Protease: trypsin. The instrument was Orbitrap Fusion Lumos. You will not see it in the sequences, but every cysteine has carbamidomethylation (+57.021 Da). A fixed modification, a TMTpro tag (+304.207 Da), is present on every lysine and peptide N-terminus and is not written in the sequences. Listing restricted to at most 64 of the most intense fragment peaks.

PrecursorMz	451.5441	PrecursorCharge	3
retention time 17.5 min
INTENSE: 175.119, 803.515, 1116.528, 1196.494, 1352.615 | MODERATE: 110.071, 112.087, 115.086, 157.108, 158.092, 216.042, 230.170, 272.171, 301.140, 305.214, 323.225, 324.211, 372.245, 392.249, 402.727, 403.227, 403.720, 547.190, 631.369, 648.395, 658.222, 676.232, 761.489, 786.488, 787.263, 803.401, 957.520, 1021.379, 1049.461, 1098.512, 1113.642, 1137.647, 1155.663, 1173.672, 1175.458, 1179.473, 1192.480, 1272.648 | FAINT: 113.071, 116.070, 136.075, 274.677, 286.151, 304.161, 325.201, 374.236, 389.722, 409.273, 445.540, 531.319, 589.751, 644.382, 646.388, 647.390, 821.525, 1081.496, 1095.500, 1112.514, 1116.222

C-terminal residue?
Residue: arginine (R).

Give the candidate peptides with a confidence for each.
SREEY(ph)ER (almost certain)

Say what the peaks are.
112.09 imm. R-NH3, 136.08 imm. Y, 157.11 y1-H2O, 158.09 y1-NH3, 175.12 y1, 216.04 imm. Y(ph), 274.68 b2++, 286.15 y2-H2O, 304.16 y2, 305.21 cleaved tag, 392.25 b1, 403.72 b4++, 445.54 precursor-H2O+++, 531.32 b2-NH3, 547.19 y3, 589.75 b6++, 658.22 y4-H2O, 676.23 y4, 787.26 y5-H2O, 1049.46 b5, 1352.62 precursor